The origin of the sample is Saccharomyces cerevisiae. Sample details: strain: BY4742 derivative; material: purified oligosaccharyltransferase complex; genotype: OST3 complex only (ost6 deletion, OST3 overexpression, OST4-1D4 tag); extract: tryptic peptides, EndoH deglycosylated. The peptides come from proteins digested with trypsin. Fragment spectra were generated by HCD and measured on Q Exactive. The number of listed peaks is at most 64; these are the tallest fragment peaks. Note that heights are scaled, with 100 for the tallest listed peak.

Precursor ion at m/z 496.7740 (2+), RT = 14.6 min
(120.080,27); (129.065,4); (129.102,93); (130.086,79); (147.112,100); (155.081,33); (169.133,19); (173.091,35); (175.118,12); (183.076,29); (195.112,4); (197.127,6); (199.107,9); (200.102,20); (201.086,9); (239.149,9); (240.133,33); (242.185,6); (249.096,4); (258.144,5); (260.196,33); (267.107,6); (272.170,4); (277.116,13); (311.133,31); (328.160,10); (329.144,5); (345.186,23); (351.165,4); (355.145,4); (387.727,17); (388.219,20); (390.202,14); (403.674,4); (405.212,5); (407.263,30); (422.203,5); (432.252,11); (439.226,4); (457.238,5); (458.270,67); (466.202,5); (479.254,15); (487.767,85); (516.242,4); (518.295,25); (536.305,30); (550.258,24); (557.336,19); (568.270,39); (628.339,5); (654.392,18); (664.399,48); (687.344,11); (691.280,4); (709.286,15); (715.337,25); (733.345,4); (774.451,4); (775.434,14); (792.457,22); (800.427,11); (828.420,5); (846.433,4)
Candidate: EAQKEFLK
Confidence: 0.99
Modified residues: none
Elemental formula: C45H73N11O14
Precursor error: -0.4 ppm
Backbone bonds with an ion: 7 of 7
Protein match: Polyamine transporter 4 (TPO4, Q12256)
Protein's organism: Saccharomyces cerevisiae
Order not shown by the fragments: none
Labelled peaks:
(120.080,27) [F immonium]; (129.065,4) [n/a]; (129.102,93) [y1-18]; (130.086,79) [y1-17]; (147.112,100) [y1]; (155.081,33) [n/a]; (169.133,19) [n/a]; (173.091,35) [a2]; (175.118,12) [n/a]; (183.076,29) [b2-18]; (195.112,4) [n/a]; (197.127,6) [n/a]; (199.107,9) [n/a]; (200.102,20) [int. AQ]; (201.086,9) [b2]; (239.149,9) [n/a]; (240.133,33) [int. KE-18]; (242.185,6) [y2-18]; (249.096,4) [n/a]; (258.144,5) [int. KE]; (260.196,33) [y2]; (267.107,6) [n/a]; (272.170,4) [n/a]; (277.116,13) [int. EF]; (311.133,31) [b3-18]; (328.160,10) [n/a]; (329.144,5) [b3]; (345.186,23) [n/a]; (351.165,4) [n/a]; (355.145,4) [n/a]; (387.727,17) [y6-18(2+)]; (388.219,20) [y6-17(2+)]; (390.202,14) [int. EFL]; (403.674,4) [n/a]; (405.212,5) [int. KEF]; (407.263,30) [y3]; (422.203,5) [n/a]; (432.252,11) [y7(2+)]; (439.226,4) [b4-18]; (457.238,5) [b4]; (458.270,67) [n/a]; (466.202,5) [n/a]; (479.254,15) [n/a]; (487.767,85) [precursor-18(2+)]; (516.242,4) [n/a]; (518.295,25) [y4-18]; (536.305,30) [y4]; (550.258,24) [n/a]; (557.336,19) [n/a]; (568.270,39) [b5-18]; (628.339,5) [n/a]; (654.392,18) [n/a]; (664.399,48) [y5]; (687.344,11) [n/a]; (691.280,4) [n/a]; (709.286,15) [n/a]; (715.337,25) [b6-18]; (733.345,4) [b6]; (774.451,4) [y6-18]; (775.434,14) [y6-17]; (792.457,22) [y6]; (800.427,11) [n/a]; (828.420,5) [b7-18]; (846.433,4) [b7]